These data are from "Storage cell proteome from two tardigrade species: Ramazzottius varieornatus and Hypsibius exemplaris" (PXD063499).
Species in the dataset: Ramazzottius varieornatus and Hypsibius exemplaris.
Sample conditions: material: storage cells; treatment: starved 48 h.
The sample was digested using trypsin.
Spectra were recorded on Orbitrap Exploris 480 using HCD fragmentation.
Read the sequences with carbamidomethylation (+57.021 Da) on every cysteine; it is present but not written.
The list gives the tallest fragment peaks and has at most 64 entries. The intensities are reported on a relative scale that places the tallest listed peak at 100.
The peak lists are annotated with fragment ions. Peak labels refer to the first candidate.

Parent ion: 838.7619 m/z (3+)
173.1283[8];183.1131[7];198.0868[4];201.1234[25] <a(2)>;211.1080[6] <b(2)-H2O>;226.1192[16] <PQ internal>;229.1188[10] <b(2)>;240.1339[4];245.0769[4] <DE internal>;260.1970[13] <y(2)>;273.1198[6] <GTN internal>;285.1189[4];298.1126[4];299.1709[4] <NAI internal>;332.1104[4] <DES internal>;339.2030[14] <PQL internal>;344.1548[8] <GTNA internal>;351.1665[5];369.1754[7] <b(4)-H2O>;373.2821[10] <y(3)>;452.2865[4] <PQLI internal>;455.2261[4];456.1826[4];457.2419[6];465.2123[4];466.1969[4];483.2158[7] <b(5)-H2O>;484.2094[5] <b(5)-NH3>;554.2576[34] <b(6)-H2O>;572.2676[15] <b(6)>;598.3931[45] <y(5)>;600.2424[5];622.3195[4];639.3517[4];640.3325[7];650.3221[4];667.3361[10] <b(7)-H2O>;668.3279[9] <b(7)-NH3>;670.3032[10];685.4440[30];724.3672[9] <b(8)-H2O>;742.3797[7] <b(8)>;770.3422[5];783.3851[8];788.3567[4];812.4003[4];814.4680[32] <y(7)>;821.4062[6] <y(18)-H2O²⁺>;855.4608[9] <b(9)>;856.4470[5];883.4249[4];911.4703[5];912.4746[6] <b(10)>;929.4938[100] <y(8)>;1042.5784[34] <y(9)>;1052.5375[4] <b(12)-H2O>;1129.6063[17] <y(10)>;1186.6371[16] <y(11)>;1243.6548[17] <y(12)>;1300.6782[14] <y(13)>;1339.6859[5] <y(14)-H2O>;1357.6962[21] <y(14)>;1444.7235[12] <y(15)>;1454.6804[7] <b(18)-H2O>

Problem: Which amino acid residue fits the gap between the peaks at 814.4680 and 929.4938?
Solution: gap=115.0258; residue=aspartate (D); residue mass=115.0269

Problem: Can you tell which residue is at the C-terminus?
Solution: That is lysine (K).

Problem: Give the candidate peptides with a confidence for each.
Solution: EVGTNAIGLGGTSGGGGSIDESPQLIK, probability 99%

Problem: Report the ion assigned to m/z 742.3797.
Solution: The ion b(8) accounts for m/z 742.3797: the first 8 residues (EVGTNAIG), charge 1+.

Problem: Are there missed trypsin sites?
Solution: It has none.

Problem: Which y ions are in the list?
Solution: y2, y3, y5, y7, y8, y9, y10, y11, y12, y13, y14 and y15.